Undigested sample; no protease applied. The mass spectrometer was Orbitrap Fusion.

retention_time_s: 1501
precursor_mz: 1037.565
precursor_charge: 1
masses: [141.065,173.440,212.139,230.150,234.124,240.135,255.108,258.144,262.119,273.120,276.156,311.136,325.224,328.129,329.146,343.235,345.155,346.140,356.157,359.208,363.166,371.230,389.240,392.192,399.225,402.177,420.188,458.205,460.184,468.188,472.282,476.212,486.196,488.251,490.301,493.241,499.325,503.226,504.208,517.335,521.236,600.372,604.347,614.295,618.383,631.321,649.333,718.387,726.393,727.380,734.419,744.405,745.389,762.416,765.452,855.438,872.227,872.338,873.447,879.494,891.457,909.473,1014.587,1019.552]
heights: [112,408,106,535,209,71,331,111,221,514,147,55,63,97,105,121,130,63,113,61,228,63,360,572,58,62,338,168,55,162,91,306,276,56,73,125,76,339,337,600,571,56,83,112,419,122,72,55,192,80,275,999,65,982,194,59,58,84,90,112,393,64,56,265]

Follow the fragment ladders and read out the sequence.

Precursor neutral mass is 1036.558 Da (m/z 1037.565, charge state 1+).

Reading from the C-terminal end, the y series starts at water plus a proton (19.018):
y2 276.156: +257.138 = a mass that would fit E + K, or R + T
y3 389.240: +113.084 = L/I
y4 517.335: +128.095 = K
y5 618.383: +101.048 = T
y6 765.452: +147.069 = F
y7 879.494: +114.042 = N
Whole peptide (MH+) minus the last y ion: 158.07 = a mass that would fit A + S, or G + T

Take a proton (1.007) as the start and read the b series from the N-terminus:
b(n) 273.120: +272.113 = a stretch that the mass alone does not identify
b(n) 420.188: +147.068 = F
b(n) 521.236: +101.048 = T
b(n) 649.333: +128.097 = K
b(n) 762.416: +113.083 = L/I
b(n) 891.457: +129.041 = E
From the final b ion to the full peptide (MH+, water subtracted): 128.10 = K

Combined: <gap 158.07>NFTKLEK. These steps give only the mass of each gap. L is written for L/I.

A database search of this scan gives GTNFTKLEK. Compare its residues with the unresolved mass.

- GT: calculated 158.069, observed 158.07
Whole peptide: calculated 1036.555 Da, measured 1036.558.

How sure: high, 99%
What each peak is: 744.405 [b7-H2O], 762.416 [b7], 517.335 [y4], 392.192 [a4], 521.236 [b5], 230.150 [internal-TK], 273.120 [b3], 618.383 [y5], 891.457 [b8], 389.240 [y3], 503.226 [b5-H2O], 420.188 [b4], 504.208 [b5-NH3], 734.419 [a7], 1019.552 [precursor-H2O], 363.166 [internal-TNF], 262.119 [internal-NF], 234.124 [internal-NF-CO], 765.452 [y6], 276.156 [y2], 345.155 [internal-TNF-H2O], 493.241 [a5], 631.321 [b6-H2O], 343.235 [internal-TKL], 879.494 [y7], 258.144 [y2-H2O], 212.139 [internal-TK-H2O], 873.447 [b8-H2O], 499.325 [y4-H2O], 490.301 [internal-FTKL], 649.333 [b6], 745.389 [b7-NH3], 325.224 [internal-TKL-H2O], 371.230 [y3-H2O], 402.177 [b4-H2O], 600.372 [y5-H2O]